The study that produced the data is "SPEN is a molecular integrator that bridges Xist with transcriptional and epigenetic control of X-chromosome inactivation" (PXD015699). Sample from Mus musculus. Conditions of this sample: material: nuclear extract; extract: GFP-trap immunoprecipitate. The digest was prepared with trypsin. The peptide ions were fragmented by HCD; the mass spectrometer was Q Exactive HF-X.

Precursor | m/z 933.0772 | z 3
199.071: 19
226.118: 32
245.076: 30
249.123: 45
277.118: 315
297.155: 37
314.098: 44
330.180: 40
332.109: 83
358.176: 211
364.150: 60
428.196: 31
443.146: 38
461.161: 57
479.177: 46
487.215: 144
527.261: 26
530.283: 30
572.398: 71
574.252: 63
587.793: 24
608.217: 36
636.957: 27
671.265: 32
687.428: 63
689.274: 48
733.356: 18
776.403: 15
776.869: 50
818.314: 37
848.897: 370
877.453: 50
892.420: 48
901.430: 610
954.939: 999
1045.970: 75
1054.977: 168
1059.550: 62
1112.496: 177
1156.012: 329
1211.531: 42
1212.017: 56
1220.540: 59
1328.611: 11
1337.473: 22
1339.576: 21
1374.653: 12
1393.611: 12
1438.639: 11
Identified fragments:
y4	572.398
y5	687.428
y8	1059.550
y8++	530.283
y9++	587.793
y11++	733.356
y12++	776.869
y14++	848.897
y16++	954.939
y18++	1054.977
y19++	1112.496
y20++	1156.012
y21++	1220.540
b3	358.176
b4	487.215
b5	574.252
b6	689.274
b7	818.314
y18-H2O++	1045.970
y21-H2O++	1211.531
y21-NH3++	1212.017
b6-H2O	671.265
a3	330.180
int(DE)	245.076
int(FE-CO)	249.123
int(FE)	277.118
int(ESD-H2O)	314.098
int(ESD)	332.109
int(FES)	364.150
int(FESD)	479.177
Possible sequences:
1. [-17.0265]-QVFESDEAPDGSSYQDEQDDLKRR (0.99)
Chemical formula: C116H173N33O48
Bonds covered: 13 of 23
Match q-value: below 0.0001
From protein: Dedicator of cytokinesis protein 7 (Dock7, Q8R1A4)
Species: Mus musculus
Measured neutral mass: 2796.210 Da
Residues whose order the peaks leave open: Q1-F3, P9-D10, G11-S12, Y14-Q15, E17-D19, L21-R24